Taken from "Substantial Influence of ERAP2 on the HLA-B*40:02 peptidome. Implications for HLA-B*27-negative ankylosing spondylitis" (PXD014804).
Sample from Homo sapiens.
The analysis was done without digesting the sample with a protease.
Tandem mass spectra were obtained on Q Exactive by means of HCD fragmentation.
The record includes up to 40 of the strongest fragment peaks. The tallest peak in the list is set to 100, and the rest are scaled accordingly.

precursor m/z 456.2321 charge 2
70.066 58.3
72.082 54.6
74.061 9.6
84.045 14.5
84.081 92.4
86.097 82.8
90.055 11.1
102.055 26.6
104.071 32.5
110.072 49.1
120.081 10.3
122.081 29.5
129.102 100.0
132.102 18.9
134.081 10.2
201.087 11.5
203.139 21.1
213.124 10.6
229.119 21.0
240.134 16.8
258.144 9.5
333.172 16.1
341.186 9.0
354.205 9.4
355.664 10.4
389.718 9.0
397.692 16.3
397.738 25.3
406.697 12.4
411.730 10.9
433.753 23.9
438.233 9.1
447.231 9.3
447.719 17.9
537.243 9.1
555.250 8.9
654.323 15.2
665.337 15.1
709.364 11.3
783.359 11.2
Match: KEVNGHEV [firm]
Modifications: none; Molecular formula: C38H62N12O14; Error: -1.3 ppm; Matched intensity: 43%; Backbone bonds with an ion: 5 of 7; From protein: Protein PALS2 (PALS2, Q9NZW5); Taxon: Homo sapiens; Residues whose order the peaks leave open: N4-H6
Peaks accounted for:
m/z 72.082: V immonium
m/z 84.045: E-H2O immonium
m/z 84.081: K-NH3 immonium
m/z 102.055: E immonium
m/z 110.072: H immonium
m/z 229.119: y2-H2O
m/z 240.134: b2-H2O
m/z 258.144: b2
m/z 333.172: b6²⁺
m/z 397.692: b7²⁺
m/z 447.231: precursor-H2O²⁺
m/z 447.719: precursor-NH3²⁺
m/z 537.243: y5-H2O
m/z 555.250: y5
m/z 654.323: y6
m/z 665.337: b6
m/z 783.359: y7